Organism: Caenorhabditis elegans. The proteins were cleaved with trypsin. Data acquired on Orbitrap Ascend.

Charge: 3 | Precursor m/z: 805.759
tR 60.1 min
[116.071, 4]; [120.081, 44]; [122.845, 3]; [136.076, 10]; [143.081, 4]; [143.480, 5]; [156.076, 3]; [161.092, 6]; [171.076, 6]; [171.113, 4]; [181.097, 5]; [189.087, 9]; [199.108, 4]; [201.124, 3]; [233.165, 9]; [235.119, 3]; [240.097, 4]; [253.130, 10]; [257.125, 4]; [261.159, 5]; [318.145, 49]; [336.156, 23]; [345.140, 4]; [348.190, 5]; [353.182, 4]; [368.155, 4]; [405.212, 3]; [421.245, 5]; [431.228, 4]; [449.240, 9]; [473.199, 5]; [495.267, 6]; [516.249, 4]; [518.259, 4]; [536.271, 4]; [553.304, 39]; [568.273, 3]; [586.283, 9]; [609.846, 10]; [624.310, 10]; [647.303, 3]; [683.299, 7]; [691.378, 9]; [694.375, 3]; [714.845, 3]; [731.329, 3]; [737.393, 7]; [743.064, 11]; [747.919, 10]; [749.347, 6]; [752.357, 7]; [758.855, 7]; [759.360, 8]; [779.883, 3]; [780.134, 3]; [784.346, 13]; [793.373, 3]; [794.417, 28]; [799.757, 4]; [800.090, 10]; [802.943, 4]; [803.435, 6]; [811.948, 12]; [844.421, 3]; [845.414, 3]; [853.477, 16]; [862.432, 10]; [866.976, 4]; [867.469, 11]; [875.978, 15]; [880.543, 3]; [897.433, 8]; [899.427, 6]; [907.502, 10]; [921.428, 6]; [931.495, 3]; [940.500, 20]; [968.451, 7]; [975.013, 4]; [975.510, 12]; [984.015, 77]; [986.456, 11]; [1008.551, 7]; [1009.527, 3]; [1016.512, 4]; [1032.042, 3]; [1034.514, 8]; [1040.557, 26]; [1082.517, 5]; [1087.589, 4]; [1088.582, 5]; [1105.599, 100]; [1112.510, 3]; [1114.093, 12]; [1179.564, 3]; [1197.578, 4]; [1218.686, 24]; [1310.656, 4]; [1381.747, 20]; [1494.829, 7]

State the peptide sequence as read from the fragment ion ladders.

With a charge of 3+, the precursor at m/z 805.759 amounts to 2414.255 Da as a neutral molecule.

In the y series, reading runs from the C-terminus and begins at water plus a proton (19.018):
y1 156.076: +137.058 = H
y2 253.130: +97.054 = P
y4 495.267: +242.137 = a mass that would fit E + L/I, or K + N
y5 624.310: +129.043 = E
y6 737.393: +113.083 = L/I
y7 794.417: +57.024 = G
y8 907.502: +113.085 = L/I
y9 1008.551: +101.049 = T
y10 1105.599: +97.048 = P
y11 1218.686: +113.087 = L/I
y12 1381.747: +163.061 = Y
y13 1494.829: +113.082 = L/I
Spacing between the final y ion and MH+: 920.43 = an unread stretch

b series, N-terminal residue first, counted from a proton (1.007):
b2 189.087: +188.080 = a mass that would fit G + M, or S + T
b3 336.156: +147.069 = F
b4 449.240: +113.084 = L/I
b5 536.271: +87.031 = S
b7 793.373: +257.102 = a mass that would fit A + W, or C(+57.02) + P, or E + Q
b8 921.428: +128.055 = Q
b9 1034.514: +113.086 = L/I
b10 1197.578: +163.064 = Y
b11 1310.656: +113.078 = L/I

The steps fix <188.080>FLS<257.102>QLYLPTLGLE<242.137>PH, where a mass stands for residues that they leave open. Leu and Ile weigh the same, so both are written L.

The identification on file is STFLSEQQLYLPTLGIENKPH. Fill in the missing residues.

188.080 Da is ST, whose residues add up to 188.080.
257.102 Da is EQ, whose residues add up to 257.101.
242.137 Da is NK, whose residues add up to 242.138.
Whole peptide: calculated 2414.248 Da, measured 2414.255.

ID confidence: firm
Assignments: {"120.081": "imm F", "136.076": "imm Y", "156.076": "y1", "161.092": "a2", "171.076": "b2-H2O", "171.113": "int LG", "181.097": "int PT-H2O", "189.087": "b2", "199.108": "int PT", "201.124": "int LS", "233.165": "int FL-CO", "235.119": "y2-H2O", "253.130": "y2", "257.125": "int QQ", "261.159": "int FL", "318.145": "b3-H2O", "336.156": "b3", "345.140": "int SEQ", "348.190": "int FLS", "405.212": "int QLY", "421.245": "a4", "431.228": "b4-H2O", "449.240": "b4", "473.199": "int SEQQ", "495.267": "y4", "518.259": "b5-H2O", "536.271": "b5", "553.304": "y10++", "609.846": "y11++", "624.310": "y5", "647.303": "b6-H2O", "691.378": "y12++", "737.393": "y6", "743.064": "y19+++", "747.919": "y13++", "793.373": "b7", "794.417": "y7", "799.757": "parent-H2O+++", "800.090": "parent-H2O+++ M+1", "802.943": "y14-H2O++", "803.435": "y14-NH3++", "811.948": "y14++", "866.976": "y15-H2O++", "867.469": "y15-NH3++", "875.978": "y15++", "907.502": "y8", "921.428": "b8", "931.495": "y16-H2O++", "940.500": "y16++", "975.013": "y17-H2O++", "975.510": "y17-NH3++", "984.015": "y17++", "1008.551": "y9", "1016.512": "b9-H2O", "1032.042": "y18-NH3++", "1034.514": "b9", "1040.557": "y18++", "1087.589": "y10-H2O", "1088.582": "y10-NH3", "1105.599": "y10", "1114.093": "y19++", "1179.564": "b10-H2O", "1197.578": "b10", "1218.686": "y11", "1310.656": "b11", "1381.747": "y12", "1494.829": "y13"}